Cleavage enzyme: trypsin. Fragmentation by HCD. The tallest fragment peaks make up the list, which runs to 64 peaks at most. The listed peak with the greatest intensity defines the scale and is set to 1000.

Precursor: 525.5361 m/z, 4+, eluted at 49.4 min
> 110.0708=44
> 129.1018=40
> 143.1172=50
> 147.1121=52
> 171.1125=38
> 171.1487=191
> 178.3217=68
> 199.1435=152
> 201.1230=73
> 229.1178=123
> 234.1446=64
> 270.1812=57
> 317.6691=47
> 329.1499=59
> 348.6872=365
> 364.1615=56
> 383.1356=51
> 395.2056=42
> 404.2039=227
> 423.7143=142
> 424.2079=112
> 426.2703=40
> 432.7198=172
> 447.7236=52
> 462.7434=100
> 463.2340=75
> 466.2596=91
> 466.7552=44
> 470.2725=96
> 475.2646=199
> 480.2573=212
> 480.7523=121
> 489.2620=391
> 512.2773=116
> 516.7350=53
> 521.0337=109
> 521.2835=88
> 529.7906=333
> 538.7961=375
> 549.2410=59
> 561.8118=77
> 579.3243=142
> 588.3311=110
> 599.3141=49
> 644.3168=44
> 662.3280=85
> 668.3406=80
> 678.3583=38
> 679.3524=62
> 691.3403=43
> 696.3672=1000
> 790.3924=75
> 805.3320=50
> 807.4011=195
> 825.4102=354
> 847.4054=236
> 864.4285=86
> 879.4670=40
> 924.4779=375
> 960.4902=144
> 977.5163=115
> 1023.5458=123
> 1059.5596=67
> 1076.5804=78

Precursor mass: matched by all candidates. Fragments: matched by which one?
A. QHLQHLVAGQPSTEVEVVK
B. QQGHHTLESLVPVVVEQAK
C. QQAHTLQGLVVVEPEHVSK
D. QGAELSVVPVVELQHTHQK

Chosen: C (QQAHTLQGLVVVEPEHVSK).

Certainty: very strong, 99%
Peak labels: y1 147.1121, y2 234.1446, y4 470.2725, y5 599.3141, y6 696.3672, y6^2 348.6872, y7 825.4102, y8 924.4779, y8^2 462.7434, y9 1023.5458, y9^2 512.2773, y10^2 561.8118, b6 679.3524, b8 864.4285, b8^2 432.7198, b9 977.5163, b9^2 489.2620, b10 1076.5804, b10^2 538.7961, b11^2 588.3311, y1-H2O 129.1018, y6-H2O 678.3583, b5-NH3 549.2410, b6-NH3 662.3280, b7-H2O^2 395.2056, b8-NH3 847.4054, b8-H2O^2 423.7143, b8-NH3^2 424.2079, b9-NH3 960.4902, b9-H2O^2 480.2573, b9-NH3^2 480.7523, b10-NH3 1059.5596, b10-H2O^2 529.7906, b11-H2O^2 579.3243, precursor-H2O^4 521.0337, precursor-NH3^4 521.2835, GL-CO internal 143.1172, GL internal 171.1125, VV-CO internal 171.1487, VV internal 199.1435, VE-CO internal 201.1230, VE internal 229.1178, GLV internal 270.1812, PEH internal 364.1615, H immonium 110.0708